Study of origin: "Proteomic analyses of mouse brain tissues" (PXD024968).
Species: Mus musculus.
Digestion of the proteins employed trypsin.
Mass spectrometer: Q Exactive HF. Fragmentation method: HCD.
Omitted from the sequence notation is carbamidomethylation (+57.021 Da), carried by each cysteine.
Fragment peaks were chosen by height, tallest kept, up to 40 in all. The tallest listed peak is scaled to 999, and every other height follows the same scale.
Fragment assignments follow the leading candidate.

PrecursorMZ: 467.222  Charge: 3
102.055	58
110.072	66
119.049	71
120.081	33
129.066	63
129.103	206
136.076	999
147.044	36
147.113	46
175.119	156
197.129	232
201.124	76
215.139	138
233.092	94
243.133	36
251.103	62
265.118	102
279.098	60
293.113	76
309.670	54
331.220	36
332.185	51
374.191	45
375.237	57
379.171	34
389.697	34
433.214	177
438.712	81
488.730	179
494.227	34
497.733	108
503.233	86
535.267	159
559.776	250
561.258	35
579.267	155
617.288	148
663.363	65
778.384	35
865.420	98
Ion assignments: y1 +R (175.119), y3 +SI (375.237), y4 +C (535.267), y5 +K (663.363), y5^2 (332.185), y6 +D (778.384), y6^2 (389.697), y7 +S (865.420), y7^2 (433.214), y8^2 +E (497.733), y9^2 +Y (579.267), b2 +EI (243.133), y8-18^2 (488.730), a1 (102.055), a2 (215.139), int. SI (201.124), int. YE-28 (265.118), int. YE (293.113), immonium Y (136.076)
Top hit: EIYESDKCSIR
Estimated probability: 0.99
PTMs: only the fixed ones
Chemical formula: C58H94N16O22S
Calculated mass: 1398.6449 Da
Backbone bonds with an ion: 8 of 10
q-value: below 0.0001
Measured neutral mass: 1398.644 Da